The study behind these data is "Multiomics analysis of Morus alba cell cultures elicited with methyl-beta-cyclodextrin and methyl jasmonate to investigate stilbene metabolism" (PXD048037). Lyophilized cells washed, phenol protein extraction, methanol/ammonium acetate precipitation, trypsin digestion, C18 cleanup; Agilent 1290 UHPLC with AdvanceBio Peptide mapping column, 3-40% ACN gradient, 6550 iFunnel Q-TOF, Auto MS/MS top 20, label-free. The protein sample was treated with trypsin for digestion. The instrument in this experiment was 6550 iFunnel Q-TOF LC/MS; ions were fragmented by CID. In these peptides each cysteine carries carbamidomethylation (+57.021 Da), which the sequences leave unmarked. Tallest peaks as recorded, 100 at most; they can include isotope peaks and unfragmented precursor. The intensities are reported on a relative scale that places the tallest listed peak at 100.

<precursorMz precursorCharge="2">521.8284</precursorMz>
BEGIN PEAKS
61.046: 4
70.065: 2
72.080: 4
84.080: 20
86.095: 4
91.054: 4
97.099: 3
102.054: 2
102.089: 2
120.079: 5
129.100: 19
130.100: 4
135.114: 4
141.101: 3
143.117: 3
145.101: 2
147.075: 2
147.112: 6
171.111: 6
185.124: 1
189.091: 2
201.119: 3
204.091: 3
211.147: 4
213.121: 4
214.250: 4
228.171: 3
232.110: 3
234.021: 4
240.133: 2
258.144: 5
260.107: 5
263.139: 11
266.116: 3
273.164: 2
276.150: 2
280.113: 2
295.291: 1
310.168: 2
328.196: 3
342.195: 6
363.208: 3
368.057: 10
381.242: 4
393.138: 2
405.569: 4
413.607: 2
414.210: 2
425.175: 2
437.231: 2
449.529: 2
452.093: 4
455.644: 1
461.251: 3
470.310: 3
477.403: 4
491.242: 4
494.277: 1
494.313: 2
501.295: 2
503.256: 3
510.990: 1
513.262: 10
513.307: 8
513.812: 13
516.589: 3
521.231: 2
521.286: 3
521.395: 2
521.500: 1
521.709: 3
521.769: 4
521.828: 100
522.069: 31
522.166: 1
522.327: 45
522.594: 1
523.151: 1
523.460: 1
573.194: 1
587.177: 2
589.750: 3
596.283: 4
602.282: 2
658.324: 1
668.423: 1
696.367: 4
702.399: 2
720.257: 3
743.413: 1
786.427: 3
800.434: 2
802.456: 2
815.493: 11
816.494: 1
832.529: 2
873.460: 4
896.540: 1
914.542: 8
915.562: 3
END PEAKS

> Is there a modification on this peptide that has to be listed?
No, nothing to report.

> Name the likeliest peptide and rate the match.
KVLEVVVEK (99%)

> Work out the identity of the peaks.
521.828: precursor++
522.327: precursor++ M+1
84.080: imm. K-NH3
129.100: y1-H2O
815.493: y7
914.542: y8
513.307: precursor-NH3++
147.112: y1
258.144: y2-H2O
86.095: imm. L/I
72.080: imm. V
211.147: b2-NH3
228.171: b2
702.399: y6
276.150: y2
102.054: imm. E
896.540: b8
668.423: b6
816.494: y7 M+1

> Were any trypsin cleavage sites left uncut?
1 altogether: after K1.

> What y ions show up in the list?
y1, y2, y6, y7 and y8.